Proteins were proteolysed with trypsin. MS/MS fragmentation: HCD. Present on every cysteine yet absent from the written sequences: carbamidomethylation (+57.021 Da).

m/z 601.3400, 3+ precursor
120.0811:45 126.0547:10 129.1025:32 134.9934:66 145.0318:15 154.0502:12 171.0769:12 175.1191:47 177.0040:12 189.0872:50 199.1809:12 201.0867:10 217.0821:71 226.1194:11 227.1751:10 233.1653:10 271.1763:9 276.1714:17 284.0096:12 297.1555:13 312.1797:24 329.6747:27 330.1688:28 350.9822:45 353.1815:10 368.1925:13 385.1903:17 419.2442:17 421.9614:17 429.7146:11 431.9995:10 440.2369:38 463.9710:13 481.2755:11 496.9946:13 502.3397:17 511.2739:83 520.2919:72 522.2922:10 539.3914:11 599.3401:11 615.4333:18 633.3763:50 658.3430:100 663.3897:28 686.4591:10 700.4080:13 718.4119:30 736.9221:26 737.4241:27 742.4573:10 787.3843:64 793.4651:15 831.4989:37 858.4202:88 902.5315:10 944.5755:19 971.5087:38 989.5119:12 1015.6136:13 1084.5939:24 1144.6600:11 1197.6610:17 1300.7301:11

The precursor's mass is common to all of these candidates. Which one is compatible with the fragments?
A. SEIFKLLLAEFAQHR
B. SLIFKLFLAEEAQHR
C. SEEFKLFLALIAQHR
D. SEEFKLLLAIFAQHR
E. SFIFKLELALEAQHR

A (SEIFKLLLAEFAQHR). Match counts for b and y ions: 22 for A, 5 for B, 6 for C, 9 for D and 4 for E.

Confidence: 99%
Interpreted peaks: 120.0811 imm F | 175.1191 y1 | 189.0872 a2 | 199.1809 LL-CO internal | 201.0867 AE internal | 217.0821 b2 | 227.1751 LL internal | 276.1714 FK internal | 312.1797 y2 | 329.6747 y5(2+) | 330.1688 b3 | 385.1903 y6-H2O(2+) | 429.7146 y7(2+) | 440.2369 y3 | 502.3397 IFKL internal | 511.2739 y4 | 599.3401 y10(2+) | 658.3430 y5 | 663.3897 y11(2+) | 700.4080 b6-H2O | 718.4119 b6 | 736.9221 y12(2+) | 737.4241 y12(2+) M+1 | 787.3843 y6 | 793.4651 y13(2+) | 831.4989 b7 | 858.4202 y7 | 944.5755 b8 | 971.5087 y8 | 1015.6136 b9 | 1084.5939 y9 | 1144.6600 b10